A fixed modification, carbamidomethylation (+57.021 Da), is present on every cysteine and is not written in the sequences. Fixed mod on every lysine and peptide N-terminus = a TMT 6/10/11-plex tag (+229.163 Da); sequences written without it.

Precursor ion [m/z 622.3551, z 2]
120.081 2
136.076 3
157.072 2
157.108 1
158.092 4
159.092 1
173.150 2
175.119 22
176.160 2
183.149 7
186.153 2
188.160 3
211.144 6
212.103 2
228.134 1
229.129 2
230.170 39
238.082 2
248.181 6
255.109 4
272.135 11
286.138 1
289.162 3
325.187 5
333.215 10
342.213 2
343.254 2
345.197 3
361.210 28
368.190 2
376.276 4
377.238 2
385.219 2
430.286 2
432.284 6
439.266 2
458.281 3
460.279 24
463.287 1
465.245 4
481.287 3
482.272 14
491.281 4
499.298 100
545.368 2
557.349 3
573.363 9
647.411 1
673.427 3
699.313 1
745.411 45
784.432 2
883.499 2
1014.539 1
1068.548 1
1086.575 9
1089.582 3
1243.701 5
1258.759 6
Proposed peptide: MVIGDPLNR
Confidence: 98%
Formula: C51[13C]4H95N14[15N]O15S
Theoretical neutral mass: 1242.6957 Da
Mass error: -0.1 ppm
Share of listed intensity explained: 79%
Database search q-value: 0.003
Order taken from the database: G4-D5, P6-L7
Interpreted peaks: {"y1-H2O": 157.11, "y1-NH3": 158.09, "y1": 175.12, "internal-PL-CO": 183.15, "internal-PL": 211.14, "internal-LN": 228.13, "intact tag": 230.17, "y2-NH3": 272.14, "internal-IGD": 286.14, "y2": 289.16, "internal-PLN": 325.19, "a1": 333.22, "b1": 361.21, "y3-NH3": 385.22, "a2": 432.28, "b2": 460.28, "y4-H2O": 481.29, "y4-NH3": 482.27, "y4": 499.30, "a3": 545.37, "b3": 573.36, "b5": 745.41, "y7": 784.43, "y8": 883.50, "parent": 1243.70}

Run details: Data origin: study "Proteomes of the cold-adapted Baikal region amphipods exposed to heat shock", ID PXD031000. Whole animals (pooled for small species); reduction with TCEP, alkylation with IAA, trypsin digestion and TMT 10-plex labelling on SP3 beads; nano-UPLC C18 150-min gradient, chip-based ESI, Q Exactive HCD. Sample conditions: organism: Eulimnogammarus cyaneus; material: whole body; mixed conditions: heat shock (24.6 °C, 24 h), control 6 °C before and after exposition, pooled reference. The sample was digested using trypsin. Instrument = Q Exactive. Processing: isotope clusters collapsed and converted to charge 1; other peaks left as measured.